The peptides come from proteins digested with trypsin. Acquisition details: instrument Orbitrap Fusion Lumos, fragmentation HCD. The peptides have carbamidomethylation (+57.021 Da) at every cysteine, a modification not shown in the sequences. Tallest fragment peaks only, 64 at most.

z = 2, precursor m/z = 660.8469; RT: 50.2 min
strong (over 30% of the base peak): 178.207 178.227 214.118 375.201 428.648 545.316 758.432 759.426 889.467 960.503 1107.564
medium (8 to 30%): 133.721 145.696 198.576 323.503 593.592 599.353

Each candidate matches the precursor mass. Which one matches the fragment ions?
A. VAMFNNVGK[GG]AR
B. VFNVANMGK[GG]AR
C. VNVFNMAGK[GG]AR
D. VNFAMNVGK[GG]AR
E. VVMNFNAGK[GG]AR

D = VNFAMNVGK[GG]AR. How many b and y ions match? 2 for A, 2 for B, 3 for C, 6 for D and 1 for E.

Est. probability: 99%
Fragment annotation: 214.12 [b2], 545.32 [y4], 758.43 [y6], 889.47 [y7], 960.50 [y8], 1107.56 [y9]